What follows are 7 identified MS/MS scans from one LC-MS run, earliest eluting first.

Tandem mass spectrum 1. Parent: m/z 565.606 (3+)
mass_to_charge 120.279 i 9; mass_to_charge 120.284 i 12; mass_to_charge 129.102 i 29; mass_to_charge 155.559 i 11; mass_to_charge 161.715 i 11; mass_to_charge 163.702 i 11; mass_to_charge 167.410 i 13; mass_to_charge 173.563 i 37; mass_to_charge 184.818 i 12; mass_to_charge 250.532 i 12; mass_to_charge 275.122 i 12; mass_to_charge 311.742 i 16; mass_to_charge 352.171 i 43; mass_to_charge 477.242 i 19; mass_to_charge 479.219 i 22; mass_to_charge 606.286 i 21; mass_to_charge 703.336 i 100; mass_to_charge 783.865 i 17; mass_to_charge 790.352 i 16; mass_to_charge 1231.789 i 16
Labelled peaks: [(477.242, "y4"), (606.286, "y5"), (703.336, "y6"), (352.171, "y6²⁺"), (783.865, "y13²⁺")]
Putative IDs: {"KMNSHEKHPETNSR": 0.90}
Modified residues: none

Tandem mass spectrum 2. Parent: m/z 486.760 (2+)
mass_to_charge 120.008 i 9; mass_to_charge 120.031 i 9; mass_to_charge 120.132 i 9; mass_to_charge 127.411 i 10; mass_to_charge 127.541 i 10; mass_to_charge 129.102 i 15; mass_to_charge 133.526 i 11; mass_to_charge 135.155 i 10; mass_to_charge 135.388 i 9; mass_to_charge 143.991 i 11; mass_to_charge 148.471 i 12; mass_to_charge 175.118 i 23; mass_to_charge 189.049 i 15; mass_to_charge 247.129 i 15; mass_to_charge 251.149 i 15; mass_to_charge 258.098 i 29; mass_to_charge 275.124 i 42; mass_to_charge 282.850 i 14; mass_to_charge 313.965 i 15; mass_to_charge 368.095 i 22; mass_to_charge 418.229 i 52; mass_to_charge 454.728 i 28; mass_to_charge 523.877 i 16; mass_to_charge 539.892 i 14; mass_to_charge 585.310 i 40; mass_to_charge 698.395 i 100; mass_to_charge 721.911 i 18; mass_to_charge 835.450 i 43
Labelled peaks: [(175.118, "y1"), (585.310, "y5"), (698.395, "y6"), (835.450, "y7"), (418.229, "y7²⁺"), (275.124, "b2"), (247.129, "a2"), (251.149, "internal-HL")]
Putative IDs: {"HHLTTHAR": 0.95}
Modified residues: none

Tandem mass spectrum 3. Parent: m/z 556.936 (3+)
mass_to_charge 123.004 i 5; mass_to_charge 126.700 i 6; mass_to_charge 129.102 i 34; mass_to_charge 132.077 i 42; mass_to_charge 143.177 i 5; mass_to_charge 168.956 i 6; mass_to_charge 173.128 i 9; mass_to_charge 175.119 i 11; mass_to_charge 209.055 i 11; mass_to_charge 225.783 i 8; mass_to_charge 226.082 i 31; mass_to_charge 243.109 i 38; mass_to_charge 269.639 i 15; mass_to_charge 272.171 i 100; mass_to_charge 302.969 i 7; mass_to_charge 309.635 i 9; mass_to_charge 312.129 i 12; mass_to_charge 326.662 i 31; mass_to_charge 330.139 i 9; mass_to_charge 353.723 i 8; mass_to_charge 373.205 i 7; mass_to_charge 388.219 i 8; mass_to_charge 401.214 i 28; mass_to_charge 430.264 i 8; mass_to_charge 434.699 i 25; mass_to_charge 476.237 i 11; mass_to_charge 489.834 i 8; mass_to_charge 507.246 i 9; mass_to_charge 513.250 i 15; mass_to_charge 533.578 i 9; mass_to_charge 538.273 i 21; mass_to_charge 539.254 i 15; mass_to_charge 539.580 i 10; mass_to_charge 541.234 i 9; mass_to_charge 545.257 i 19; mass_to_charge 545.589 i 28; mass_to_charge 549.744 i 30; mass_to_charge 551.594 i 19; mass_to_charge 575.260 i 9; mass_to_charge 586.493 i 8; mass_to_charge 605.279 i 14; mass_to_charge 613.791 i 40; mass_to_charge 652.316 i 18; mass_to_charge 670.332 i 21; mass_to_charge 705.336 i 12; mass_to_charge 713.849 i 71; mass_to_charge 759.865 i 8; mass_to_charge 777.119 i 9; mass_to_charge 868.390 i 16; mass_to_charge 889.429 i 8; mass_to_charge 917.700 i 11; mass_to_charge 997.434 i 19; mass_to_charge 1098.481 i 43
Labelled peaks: [(175.119, "y1"), (272.171, "y2"), (401.214, "y3"), (538.273, "y4"), (269.639, "y4²⁺"), (652.316, "y5"), (326.662, "y5²⁺"), (868.390, "y7"), (434.699, "y7²⁺"), (997.434, "y8"), (1098.481, "y9"), (549.744, "y9²⁺"), (613.791, "y10²⁺"), (670.332, "y11²⁺"), (713.849, "y12²⁺"), (476.237, "y12³⁺"), (243.109, "b2"), (330.139, "b3"), (541.234, "y9-NH3²⁺"), (605.279, "y10-NH3²⁺"), (705.336, "y12-NH3²⁺"), (226.082, "b2-NH3"), (312.129, "b3-H2O"), (430.264, "internal-SLKT")]
Putative IDs: {"NQSLKTETDNHEPR": 0.99}
Modified residues: none

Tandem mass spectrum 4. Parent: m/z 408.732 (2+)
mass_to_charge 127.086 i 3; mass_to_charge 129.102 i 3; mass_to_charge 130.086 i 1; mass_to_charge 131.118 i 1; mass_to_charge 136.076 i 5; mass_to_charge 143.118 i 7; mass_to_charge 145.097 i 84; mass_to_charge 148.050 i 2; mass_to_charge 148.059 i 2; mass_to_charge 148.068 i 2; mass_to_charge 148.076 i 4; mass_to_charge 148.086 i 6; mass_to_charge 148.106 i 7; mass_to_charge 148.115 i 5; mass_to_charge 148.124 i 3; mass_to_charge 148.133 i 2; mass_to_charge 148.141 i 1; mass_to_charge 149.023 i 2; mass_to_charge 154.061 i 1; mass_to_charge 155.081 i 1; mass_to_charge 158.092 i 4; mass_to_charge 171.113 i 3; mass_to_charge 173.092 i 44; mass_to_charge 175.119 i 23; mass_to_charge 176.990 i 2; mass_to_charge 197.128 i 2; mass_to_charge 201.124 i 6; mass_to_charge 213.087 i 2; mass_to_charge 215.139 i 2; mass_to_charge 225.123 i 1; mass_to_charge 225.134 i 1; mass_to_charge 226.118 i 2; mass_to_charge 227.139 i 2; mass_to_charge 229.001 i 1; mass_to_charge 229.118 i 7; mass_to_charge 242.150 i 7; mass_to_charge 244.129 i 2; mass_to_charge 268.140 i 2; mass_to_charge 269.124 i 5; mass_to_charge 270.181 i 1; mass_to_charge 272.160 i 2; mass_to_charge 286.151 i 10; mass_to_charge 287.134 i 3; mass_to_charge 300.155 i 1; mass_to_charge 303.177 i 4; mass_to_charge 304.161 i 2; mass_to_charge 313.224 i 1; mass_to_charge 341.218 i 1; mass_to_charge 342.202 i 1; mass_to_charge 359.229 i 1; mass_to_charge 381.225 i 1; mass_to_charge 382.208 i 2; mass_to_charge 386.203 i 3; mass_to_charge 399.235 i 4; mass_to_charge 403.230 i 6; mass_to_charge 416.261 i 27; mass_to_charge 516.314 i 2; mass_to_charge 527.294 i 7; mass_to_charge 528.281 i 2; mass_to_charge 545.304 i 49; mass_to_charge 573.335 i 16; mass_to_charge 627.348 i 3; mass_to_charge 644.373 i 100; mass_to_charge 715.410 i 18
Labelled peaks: [(175.119, "y1"), (303.177, "y2"), (416.261, "y3"), (545.304, "y4"), (644.373, "y5"), (715.410, "y6"), (173.092, "b2"), (272.160, "b3"), (158.092, "y1-NH3"), (286.151, "y2-NH3"), (399.235, "y3-NH3"), (527.294, "y4-H2O"), (528.281, "y4-NH3"), (627.348, "y5-NH3"), (155.081, "b2-H2O"), (145.097, "a2"), (143.118, "internal-AV-CO"), (171.113, "internal-AV"), (201.124, "internal-VE-CO"), (229.118, "internal-VE"), (242.150, "internal-LQ"), (300.155, "internal-AVE"), (342.202, "internal-VEL")]
Putative IDs: {"TAVELQR": 0.90}
Modified residues: none

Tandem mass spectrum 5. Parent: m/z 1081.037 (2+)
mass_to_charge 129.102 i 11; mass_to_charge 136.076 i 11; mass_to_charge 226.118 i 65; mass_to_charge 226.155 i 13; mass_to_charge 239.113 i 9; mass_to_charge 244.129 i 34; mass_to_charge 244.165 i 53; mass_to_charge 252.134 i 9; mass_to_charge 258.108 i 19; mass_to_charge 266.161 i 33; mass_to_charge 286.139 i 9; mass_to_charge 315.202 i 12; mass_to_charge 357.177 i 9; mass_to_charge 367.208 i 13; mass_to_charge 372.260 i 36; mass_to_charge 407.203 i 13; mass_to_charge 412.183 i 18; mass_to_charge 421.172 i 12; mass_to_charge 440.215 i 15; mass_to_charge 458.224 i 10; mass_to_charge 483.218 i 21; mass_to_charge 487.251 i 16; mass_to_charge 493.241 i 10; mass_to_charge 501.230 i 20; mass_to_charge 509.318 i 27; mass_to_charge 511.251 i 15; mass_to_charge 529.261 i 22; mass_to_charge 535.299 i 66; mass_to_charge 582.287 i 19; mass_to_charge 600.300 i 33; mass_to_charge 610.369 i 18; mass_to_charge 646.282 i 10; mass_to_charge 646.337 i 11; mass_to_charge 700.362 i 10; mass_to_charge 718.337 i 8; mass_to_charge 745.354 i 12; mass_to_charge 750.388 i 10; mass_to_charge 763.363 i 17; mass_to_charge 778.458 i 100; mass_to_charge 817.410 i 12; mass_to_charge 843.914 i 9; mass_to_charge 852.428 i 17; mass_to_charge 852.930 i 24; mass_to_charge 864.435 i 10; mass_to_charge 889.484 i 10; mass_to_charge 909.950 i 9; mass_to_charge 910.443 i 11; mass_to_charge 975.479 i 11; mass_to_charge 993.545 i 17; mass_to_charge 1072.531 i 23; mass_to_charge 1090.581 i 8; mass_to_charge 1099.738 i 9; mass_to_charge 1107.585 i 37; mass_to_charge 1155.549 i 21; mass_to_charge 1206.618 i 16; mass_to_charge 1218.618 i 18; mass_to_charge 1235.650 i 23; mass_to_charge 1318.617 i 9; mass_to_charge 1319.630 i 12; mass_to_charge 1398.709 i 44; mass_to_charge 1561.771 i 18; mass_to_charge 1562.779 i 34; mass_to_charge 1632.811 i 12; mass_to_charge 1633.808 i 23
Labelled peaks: [(244.165, "y2"), (372.260, "y3"), (509.318, "y4"), (610.369, "y5"), (778.458, "y7"), (993.545, "y9"), (1107.585, "y10"), (1235.650, "y11"), (1398.709, "y12"), (1561.771, "y13"), (1632.811, "y14"), (852.428, "y15²⁺"), (909.950, "y16²⁺"), (244.129, "b3"), (458.224, "b5"), (529.261, "b6"), (600.300, "b7"), (763.363, "b8"), (129.102, "y1-H2O"), (226.155, "y2-H2O"), (889.484, "y8-NH3"), (1218.618, "y11-NH3"), (843.914, "y15-NH3²⁺"), (226.118, "b3-H2O"), (440.215, "b5-H2O"), (511.251, "b6-H2O"), (582.287, "b7-H2O"), (745.354, "b8-H2O"), (1072.531, "parent-NH3²⁺"), (239.113, "internal-TH"), (258.108, "internal-DAA"), (266.161, "internal-HK"), (286.139, "internal-VDA"), (357.177, "internal-VDAA"), (367.208, "internal-THK"), (407.203, "internal-PATH"), (421.172, "internal-DAAY"), (535.299, "internal-PATHK"), (136.076, "Imm-Y"), (852.930, "y15²⁺ 13C"), (1562.779, "y13 13C"), (1633.808, "y14 13C")]
Putative IDs: {"GSVVDAAYYQNSQPATHKPK": 0.99}
Modified residues: none

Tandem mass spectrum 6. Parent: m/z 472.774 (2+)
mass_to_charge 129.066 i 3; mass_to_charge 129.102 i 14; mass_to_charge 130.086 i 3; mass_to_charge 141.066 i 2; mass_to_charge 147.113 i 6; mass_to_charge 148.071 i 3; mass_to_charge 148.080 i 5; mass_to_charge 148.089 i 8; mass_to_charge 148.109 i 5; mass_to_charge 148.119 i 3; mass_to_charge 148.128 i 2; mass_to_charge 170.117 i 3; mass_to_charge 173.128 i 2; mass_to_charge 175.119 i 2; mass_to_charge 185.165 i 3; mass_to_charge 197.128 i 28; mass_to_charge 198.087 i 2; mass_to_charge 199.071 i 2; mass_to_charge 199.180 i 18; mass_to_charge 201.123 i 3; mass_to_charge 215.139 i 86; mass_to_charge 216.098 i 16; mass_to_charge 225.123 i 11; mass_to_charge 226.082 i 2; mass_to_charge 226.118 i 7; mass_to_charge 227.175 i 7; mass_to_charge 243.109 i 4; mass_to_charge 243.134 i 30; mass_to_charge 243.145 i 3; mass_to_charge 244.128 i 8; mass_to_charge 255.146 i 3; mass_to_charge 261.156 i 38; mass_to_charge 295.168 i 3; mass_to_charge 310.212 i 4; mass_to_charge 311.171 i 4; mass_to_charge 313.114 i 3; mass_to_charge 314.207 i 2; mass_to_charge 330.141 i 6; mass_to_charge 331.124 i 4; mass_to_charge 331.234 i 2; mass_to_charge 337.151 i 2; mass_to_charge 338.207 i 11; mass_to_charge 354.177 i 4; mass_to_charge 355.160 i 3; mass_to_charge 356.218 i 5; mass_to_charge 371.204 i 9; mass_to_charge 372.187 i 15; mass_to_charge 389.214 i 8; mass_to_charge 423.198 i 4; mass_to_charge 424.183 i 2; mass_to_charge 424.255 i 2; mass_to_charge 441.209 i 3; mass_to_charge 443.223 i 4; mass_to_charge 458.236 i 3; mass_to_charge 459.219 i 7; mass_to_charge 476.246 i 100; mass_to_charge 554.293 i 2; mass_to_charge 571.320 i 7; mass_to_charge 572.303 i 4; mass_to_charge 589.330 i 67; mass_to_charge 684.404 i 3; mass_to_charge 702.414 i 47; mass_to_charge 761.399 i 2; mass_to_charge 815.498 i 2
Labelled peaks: [(147.113, "y1"), (261.156, "y2"), (389.214, "y3"), (476.246, "y4"), (589.330, "y5"), (295.168, "y5²⁺"), (702.414, "y6"), (815.498, "y7"), (243.134, "b2"), (356.218, "b3"), (129.102, "y1-H2O"), (130.086, "y1-NH3"), (243.145, "y2-H2O"), (244.128, "y2-NH3"), (371.204, "y3-H2O"), (372.187, "y3-NH3"), (458.236, "y4-H2O"), (459.219, "y4-NH3"), (571.320, "y5-H2O"), (572.303, "y5-NH3"), (225.123, "b2-H2O"), (338.207, "b3-H2O"), (215.139, "a2"), (173.128, "internal-LS-CO"), (198.087, "internal-SQ-H2O"), (199.180, "internal-LL-CO"), (201.123, "internal-LS"), (216.098, "internal-SQ"), (227.175, "internal-LL"), (243.109, "internal-QN"), (314.207, "internal-LLS"), (330.141, "internal-SQN"), (443.223, "internal-LSQN")]
Putative IDs: {"ELLLSQNK": 0.99}
Modified residues: none

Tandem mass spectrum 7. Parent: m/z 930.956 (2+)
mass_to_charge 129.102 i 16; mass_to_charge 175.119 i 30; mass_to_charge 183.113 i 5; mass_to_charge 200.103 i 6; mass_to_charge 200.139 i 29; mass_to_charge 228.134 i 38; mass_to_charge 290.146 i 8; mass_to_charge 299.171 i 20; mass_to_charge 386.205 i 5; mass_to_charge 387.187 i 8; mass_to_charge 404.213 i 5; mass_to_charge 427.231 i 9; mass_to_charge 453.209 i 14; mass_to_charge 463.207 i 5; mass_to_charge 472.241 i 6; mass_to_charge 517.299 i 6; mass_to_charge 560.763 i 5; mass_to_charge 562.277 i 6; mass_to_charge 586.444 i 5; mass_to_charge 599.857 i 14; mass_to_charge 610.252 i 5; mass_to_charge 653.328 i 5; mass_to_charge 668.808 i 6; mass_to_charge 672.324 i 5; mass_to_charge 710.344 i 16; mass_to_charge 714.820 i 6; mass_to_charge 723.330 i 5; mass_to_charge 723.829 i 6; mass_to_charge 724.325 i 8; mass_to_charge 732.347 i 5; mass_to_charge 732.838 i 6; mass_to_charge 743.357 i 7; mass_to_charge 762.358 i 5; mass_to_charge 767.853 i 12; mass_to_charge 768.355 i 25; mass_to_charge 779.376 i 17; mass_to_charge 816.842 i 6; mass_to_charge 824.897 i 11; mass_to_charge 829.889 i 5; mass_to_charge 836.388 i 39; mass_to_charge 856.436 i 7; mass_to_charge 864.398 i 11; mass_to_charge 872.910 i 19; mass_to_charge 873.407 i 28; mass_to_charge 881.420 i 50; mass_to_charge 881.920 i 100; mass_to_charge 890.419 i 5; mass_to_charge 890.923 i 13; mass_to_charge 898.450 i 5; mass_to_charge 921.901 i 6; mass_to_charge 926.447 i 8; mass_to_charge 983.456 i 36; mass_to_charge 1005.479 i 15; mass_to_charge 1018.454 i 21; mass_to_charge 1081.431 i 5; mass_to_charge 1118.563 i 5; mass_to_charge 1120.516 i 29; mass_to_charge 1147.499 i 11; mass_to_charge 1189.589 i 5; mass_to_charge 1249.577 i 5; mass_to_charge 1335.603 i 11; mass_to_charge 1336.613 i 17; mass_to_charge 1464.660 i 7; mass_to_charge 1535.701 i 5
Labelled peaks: [(404.213, "y3"), (517.299, "y4"), (1005.479, "y8"), (1118.563, "y9"), (1189.589, "y10"), (472.241, "b4"), (672.324, "b6"), (743.357, "b7"), (856.436, "b8"), (129.102, "y1-H2O"), (386.205, "y3-H2O"), (387.187, "y3-NH3")]
Putative IDs: {"KIDDAEALTEEEIQEK": 0.90}
Modified residues: none

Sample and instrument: Protease: trypsin. Data were collected on Orbitrap Fusion.